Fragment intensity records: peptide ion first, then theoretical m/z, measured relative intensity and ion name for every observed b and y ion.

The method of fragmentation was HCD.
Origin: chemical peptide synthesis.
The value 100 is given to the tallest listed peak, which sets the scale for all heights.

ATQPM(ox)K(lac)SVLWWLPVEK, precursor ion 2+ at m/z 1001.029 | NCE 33
147.113/6.2 <y1>
173.092/2.4 <b2>
276.155/18.3 <y2>
301.151/1.7 <b3>
375.224/4.6 <y3>
398.203/0.9 <b4>
472.277/100.0 <y4>
585.361/20.1 <y5>
771.440/12.7 <y6>
850.958/14.9 <y13++>
931.455/3.8 <b8>
957.519/13.0 <y7>
1044.539/1.8 <b9>
1070.603/9.9 <y8>
1169.672/4.1 <y9>
1230.619/5.3 <b10>
1256.704/8.3 <y10>
1456.820/4.2 <y11>
1603.855/1.3 <y12>
1700.908/3.2 <y13>

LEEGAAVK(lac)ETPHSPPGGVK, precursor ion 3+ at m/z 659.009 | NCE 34
147.113/32.8 <y1>
152.105/4.4 <y3++>
243.134/79.2 <b2>
246.181/4.1 <y2>
303.203/5.0 <y3>
360.224/3.1 <y4>
389.714/5.9 <y8++>
429.198/2.1 <b4>
438.240/12.6 <y9++>
457.277/11.5 <y5>
488.764/5.0 <y10++>
500.235/3.2 <b5>
553.285/3.5 <y11++>
554.330/100.0 <y6>
641.362/39.1 <y7>
653.344/45.2 <y12++>
702.878/26.4 <y13++>
738.396/20.7 <y14++>
773.915/8.0 <y15++>
778.421/13.9 <y8>
802.426/16.2 <y16++>
866.947/10.8 <y17++>
875.473/68.8 <y9>
931.468/5.3 <y18++>
976.521/27.5 <y10>
1105.564/34.4 <y11>
1305.680/33.3 <y12>
1404.748/10.1 <y13>
1475.785/4.1 <y14>

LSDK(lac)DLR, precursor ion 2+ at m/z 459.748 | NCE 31
175.119/68.3 <y1>
201.123/53.6 <b2>
288.203/62.2 <y2>
302.177/2.8 <y4++>
316.150/6.2 <b3>
359.690/8.8 <y5++>
403.230/24.6 <y3>
516.266/2.4 <b4>
603.346/23.3 <y4>
631.293/8.2 <b5>
718.373/70.5 <y5>
744.377/0.7 <b6>
805.405/100.0 <y6>

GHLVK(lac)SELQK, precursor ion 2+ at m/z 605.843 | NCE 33
147.113/12.2 <y1>
195.088/100.0 <b2>
275.171/5.7 <y2>
308.172/35.0 <b3>
388.255/7.6 <y3>
407.240/9.1 <b4>
412.219/1.4 <b7++>
517.298/3.1 <y4>
577.332/2.5 <y9++>
604.330/11.7 <y5>
607.356/6.8 <b5>
694.388/2.7 <b6>
804.446/18.6 <y6>
823.431/9.3 <b7>
903.515/25.3 <y7>
936.515/8.3 <b8>
1016.599/33.6 <y8>
1064.573/2.8 <b9>

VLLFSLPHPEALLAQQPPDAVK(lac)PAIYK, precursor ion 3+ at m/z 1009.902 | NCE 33
147.113/12.2 <y1>
213.160/30.1 <b2>
310.176/22.5 <y2>
326.244/12.7 <b3>
423.260/6.0 <y3>
587.329/16.2 <y10++>
591.350/46.5 <y5>
635.856/100.0 <y11++>
791.466/13.2 <y6>
890.535/8.3 <y7>
907.540/8.0 <b8>
1173.651/30.3 <y10>
1270.704/97.4 <y11>
1317.757/16.4 <b12>
1430.841/17.0 <b13>
1501.878/23.6 <b14>
1629.936/14.1 <b15>
1757.995/30.3 <b16>

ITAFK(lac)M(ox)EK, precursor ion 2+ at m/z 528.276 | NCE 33
147.113/57.1 <y1>
215.139/100.0 <b2>
385.691/11.5 <y5++>
421.210/11.3 <y6++>
423.191/24.4 <y3>
433.245/7.5 <b4>
455.223/7.0 <b7++>
623.307/29.2 <y4>
770.375/39.4 <y5>
841.412/86.8 <y6>
942.460/60.6 <y7>

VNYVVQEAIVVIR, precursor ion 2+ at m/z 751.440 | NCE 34
175.119/18.7 <y1>
214.119/68.9 <b2>
288.203/7.1 <y2>
377.182/67.3 <b3>
387.271/9.0 <y3>
476.250/12.0 <b4>
486.340/11.0 <y4>
575.319/1.5 <b5>
599.424/8.5 <y5>
670.461/22.1 <y6>
799.504/31.5 <y7>
927.562/69.6 <y8>
1026.631/100.0 <y9>
1125.699/36.2 <y10>
1288.762/20.2 <y11>
1402.805/1.2 <y12>

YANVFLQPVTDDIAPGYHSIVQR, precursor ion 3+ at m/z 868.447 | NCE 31
175.119/30.9 <y1>
235.108/24.6 <b2>
303.178/6.8 <y2>
349.151/71.1 <b3>
402.246/8.6 <y3>
448.219/28.5 <b4>
451.746/2.0 <y7++>
515.330/3.8 <y4>
528.783/42.5 <y9++>
564.301/16.0 <y10++>
595.287/14.6 <b5>
602.362/21.1 <y5>
620.844/4.0 <y11++>
678.357/13.3 <y12++>
708.372/3.4 <b6>
735.870/3.0 <y13++>
739.421/14.5 <y6>
786.394/8.4 <y14++>
835.928/20.7 <y15++>
836.430/12.3 <b7>
884.455/56.6 <y16++>
902.484/0.4 <y7>
933.483/2.5 <b8>
948.484/9.4 <y17++>
959.506/9.1 <y8>
1001.489/5.8 <b18++>
1032.551/1.3 <b9>
1045.005/3.1 <b19++>
1056.558/100.0 <y9>
1127.596/47.8 <y10>
1240.680/15.9 <y11>
1355.707/11.6 <y12>
1470.734/16.2 <y13>
1571.781/11.9 <y14>
1670.850/0.9 <y15>
1767.902/5.4 <y16>

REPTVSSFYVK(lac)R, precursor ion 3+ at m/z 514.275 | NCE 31
175.119/32.3 <y1>
237.655/1.9 <y3++>
242.629/4.8 <b4++>
286.151/6.7 <b2>
292.164/1.1 <b5++>
319.187/12.6 <y4++>
335.680/6.2 <b6++>
375.235/22.1 <y2>
383.204/3.2 <b3>
392.721/5.8 <y5++>
474.303/66.6 <y3>
484.251/40.8 <b4>
529.287/1.9 <y8++>
583.320/35.6 <b5>
637.367/100.0 <y4>
670.352/17.3 <b6>
683.854/0.5 <b11++>
757.384/24.6 <b7>
784.435/31.0 <y5>
871.467/14.2 <y6>
904.452/16.0 <b8>
958.499/16.5 <y7>
1057.568/0.6 <y8>
1067.516/2.3 <b9>

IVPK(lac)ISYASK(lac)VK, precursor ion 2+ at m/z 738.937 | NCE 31
147.113/11.0 <y1>
213.160/10.6 <b2>
246.181/5.4 <y2>
446.297/4.6 <y3>
510.329/1.4 <b4>
533.329/5.7 <y4>
584.335/2.8 <y9++>
604.366/6.2 <y5>
623.413/0.2 <b5>
632.861/100.0 <y10++>
682.395/0.8 <y11++>
710.445/0.4 <b6>
767.430/5.2 <y6>
854.462/33.0 <y7>
967.546/34.1 <y8>
1167.662/6.5 <y9>
1264.715/20.5 <y10>